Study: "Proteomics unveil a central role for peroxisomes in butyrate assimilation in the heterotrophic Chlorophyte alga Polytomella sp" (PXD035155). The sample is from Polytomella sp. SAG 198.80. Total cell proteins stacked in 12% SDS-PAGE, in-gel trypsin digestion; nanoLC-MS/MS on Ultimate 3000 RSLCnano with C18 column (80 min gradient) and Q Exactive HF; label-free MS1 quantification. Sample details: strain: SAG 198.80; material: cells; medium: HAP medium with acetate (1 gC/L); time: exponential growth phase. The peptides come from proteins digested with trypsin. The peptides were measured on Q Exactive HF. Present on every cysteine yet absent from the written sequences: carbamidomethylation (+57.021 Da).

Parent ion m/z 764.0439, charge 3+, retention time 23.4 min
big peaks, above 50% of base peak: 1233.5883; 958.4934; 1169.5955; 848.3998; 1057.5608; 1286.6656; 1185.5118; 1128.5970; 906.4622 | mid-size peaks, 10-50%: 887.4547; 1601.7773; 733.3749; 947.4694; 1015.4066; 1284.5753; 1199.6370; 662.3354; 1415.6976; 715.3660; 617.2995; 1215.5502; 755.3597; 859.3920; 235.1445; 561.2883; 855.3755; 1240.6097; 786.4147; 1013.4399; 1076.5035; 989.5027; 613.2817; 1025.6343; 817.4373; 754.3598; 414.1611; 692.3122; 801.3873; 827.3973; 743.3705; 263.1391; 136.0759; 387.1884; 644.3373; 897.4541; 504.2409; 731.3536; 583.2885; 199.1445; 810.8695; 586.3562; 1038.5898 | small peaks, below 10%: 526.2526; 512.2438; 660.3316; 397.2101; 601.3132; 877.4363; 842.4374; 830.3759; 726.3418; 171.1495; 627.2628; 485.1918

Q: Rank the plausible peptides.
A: VYTDPLGEESAAVATANNDKPK
Assignment confidence: confident
Also possible: n/a

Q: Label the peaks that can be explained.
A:
958.49,y9
1057.56,y10
1286.67,y13
1128.60,y11
906.46,y18^2
887.45,y8
1601.78,y16
1199.64,y12
1415.70,y14
715.37,y6
1215.55,b12-H2O
235.14,a2
786.41,y7
613.28,internal PLGEES
801.39,y16^2
263.14,b2
136.08,imm. Y
897.45,y18-H2O^2
526.25,internal PLGEE
397.21,internal PLGE
Further peaks fit a co-eluting peptide: QLVGICYTEDEAK [z=2] - y6 692.31, y7 855.38, y8 1015.41, y10 1185.51, y11 1284.58